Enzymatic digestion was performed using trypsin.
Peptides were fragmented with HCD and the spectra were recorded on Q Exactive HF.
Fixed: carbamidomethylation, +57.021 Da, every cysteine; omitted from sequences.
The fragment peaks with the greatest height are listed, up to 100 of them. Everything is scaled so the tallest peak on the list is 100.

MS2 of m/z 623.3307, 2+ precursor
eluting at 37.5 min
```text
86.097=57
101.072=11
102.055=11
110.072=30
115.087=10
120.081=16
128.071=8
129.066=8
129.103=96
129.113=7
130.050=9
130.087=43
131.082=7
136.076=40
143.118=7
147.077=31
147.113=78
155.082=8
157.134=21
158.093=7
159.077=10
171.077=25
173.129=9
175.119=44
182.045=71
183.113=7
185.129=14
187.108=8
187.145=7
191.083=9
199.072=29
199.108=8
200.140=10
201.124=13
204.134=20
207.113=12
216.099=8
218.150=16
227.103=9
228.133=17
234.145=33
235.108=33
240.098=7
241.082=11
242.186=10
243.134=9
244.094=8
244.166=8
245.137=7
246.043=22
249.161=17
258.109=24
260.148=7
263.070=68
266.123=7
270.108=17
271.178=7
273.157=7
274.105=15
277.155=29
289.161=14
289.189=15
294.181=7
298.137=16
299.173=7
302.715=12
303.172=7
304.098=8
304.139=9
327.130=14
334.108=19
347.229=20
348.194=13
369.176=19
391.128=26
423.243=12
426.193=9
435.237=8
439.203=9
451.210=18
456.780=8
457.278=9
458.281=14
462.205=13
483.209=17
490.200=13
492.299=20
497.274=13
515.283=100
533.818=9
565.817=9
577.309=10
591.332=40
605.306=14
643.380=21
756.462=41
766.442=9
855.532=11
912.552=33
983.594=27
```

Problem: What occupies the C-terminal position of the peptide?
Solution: Residue: lysine (K).

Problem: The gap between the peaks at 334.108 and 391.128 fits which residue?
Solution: The difference is 57.020, which corresponds to glycine (G), residue mass 57.021.

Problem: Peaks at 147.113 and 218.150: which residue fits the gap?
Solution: The spacing comes out at 71.037. That corresponds to alanine (A), residue mass 71.037.

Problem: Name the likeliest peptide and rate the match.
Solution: DM(+15.99)AGVLKPEAAK, probability 99%

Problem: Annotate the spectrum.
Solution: 86.097 (immonium L/I); 102.055 (immonium E); 129.103 (y1-H2O); 130.087 (y1-NH3); 147.113 (y1); 199.072 (b2-CH4SO); 200.140 (y2-H2O); 201.124 (y2-NH3); 218.150 (y2); 228.133 (internal AGV); 263.070 (b2); 270.108 (b3-CH4SO); 271.178 (y3-H2O); 289.189 (y3); 327.130 (b4-CH4SO); 334.108 (b3); 369.176 (internal PEAA); 391.128 (b4); 456.780 (y9++); 457.278 (y9++ 13C); 462.205 (a5); 490.200 (b5); 492.299 (y10++); 497.274 (y5-H2O); 515.283 (y5); 533.818 (y11-CH4SO++); 565.817 (y11++); 591.332 (parent-CH4SO++); 643.380 (y6); 756.462 (y7); 855.532 (y8); 912.552 (y9); 983.594 (y10)

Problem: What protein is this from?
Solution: Pyruvate carboxylase 1 (pyc-1, O17732, Caenorhabditis elegans), residues 738 to 749.

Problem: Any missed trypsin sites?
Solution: None present.